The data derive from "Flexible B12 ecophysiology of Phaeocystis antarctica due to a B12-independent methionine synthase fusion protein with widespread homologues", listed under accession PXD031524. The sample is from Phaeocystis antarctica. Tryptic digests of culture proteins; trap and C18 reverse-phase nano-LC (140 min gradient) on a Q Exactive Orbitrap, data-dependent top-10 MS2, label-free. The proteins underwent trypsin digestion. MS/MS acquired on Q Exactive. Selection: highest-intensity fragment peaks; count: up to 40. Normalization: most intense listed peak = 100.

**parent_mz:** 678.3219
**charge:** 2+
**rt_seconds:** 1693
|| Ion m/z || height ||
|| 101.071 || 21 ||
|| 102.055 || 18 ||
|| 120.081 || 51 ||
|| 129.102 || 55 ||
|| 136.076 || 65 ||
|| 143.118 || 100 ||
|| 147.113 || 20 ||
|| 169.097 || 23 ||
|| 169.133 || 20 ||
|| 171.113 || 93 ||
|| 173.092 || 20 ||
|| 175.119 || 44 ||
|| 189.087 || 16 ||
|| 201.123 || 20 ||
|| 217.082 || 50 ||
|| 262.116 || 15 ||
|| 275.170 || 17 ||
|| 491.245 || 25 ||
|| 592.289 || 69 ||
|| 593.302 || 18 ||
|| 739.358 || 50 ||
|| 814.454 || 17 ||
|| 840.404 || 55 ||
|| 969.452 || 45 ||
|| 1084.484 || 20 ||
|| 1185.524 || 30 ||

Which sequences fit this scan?
VATDETFTSEGAK, 99%

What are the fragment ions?
147.113 y1, 275.170 y3, 491.245 y5, 592.289 y6, 739.358 y7, 840.404 y8, 969.452 y9, 1084.484 y10, 1185.524 y11, 171.113 b2, 129.102 y1-H2O, 201.123 y2-NH3, 143.118 a2, 173.092 internal-AT, 189.087 internal-TS, 217.082 internal-TD, 102.055 immonium E, 120.081 immonium F